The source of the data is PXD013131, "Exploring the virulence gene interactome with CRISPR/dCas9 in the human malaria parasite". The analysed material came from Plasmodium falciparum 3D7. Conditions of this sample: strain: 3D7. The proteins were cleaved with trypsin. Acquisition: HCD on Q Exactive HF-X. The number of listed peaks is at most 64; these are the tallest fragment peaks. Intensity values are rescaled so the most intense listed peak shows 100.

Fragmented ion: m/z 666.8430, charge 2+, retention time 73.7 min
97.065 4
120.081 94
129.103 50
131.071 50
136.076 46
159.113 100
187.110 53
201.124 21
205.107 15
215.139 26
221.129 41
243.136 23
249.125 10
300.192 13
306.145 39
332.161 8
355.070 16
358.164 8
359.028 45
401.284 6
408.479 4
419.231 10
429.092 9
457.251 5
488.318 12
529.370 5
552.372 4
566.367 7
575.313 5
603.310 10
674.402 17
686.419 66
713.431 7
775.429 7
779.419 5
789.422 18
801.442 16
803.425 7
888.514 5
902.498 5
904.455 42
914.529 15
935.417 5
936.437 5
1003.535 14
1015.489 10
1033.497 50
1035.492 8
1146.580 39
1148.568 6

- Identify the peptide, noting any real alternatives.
  - SVIEDDWSLIR 99%

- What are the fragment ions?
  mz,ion
401.284,y3
488.318,y4
674.402,y5
789.422,y6
904.455,y7
1033.497,y8
1146.580,y9
187.110,b2
300.192,b3
1015.489,y8-H2O
159.113,a2
358.164,int(IED)

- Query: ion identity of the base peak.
  mz=159.113; ion=a2; description=the first 2 residues (SV), charge 1+, minus CO

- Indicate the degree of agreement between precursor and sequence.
  From the calculated m/z, 666.8433, an error of -0.5 ppm follows.